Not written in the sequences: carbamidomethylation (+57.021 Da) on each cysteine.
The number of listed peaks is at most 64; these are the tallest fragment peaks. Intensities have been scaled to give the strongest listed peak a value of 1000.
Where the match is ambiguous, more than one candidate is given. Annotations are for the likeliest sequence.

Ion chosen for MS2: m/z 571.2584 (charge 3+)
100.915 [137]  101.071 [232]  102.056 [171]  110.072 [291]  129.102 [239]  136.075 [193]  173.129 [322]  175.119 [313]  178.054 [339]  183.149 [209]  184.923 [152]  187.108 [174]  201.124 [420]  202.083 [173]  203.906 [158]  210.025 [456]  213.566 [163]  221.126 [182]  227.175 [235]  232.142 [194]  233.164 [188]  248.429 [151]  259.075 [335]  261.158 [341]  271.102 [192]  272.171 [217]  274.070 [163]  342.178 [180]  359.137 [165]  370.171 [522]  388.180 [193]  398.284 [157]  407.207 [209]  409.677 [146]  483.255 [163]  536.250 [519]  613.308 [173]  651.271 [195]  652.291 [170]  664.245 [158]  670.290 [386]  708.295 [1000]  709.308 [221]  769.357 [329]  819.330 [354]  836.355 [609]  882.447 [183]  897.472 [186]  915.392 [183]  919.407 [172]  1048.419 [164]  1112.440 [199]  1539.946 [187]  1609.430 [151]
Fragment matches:
- y_1 +R, 175.119
- y_3 +MT, 407.207
- y_4 +E, 536.250
- y_5 +D, 651.271
- y_6 +G, 708.295
- y_7 +Q, 836.355
- y_9 +EM(+15.99), 1112.440
- b_2 +IS, 201.124
- y_7-NH3, 819.330
- y_7-H2O 2+, 409.677
- b_6-H2O, 483.255
- a_2, 173.129
- int SGG, 202.083
- Q immonium, 101.071
- E immonium, 102.056
Potential peptides:
#1 ISGGSVVEM(+15.99)QGDEMTR	0.99
Modifications: oxidation on M9 | Calculated monoisotopic mass: 1710.7553 Da | Precursor error: -1.1 ppm | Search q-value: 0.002 | Protein's organism: Homo sapiens

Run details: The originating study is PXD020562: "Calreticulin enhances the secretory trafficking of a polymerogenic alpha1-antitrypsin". Species of origin: Homo sapiens. Protease for the digest: trypsin. The spectra were recorded with HCD fragmentation.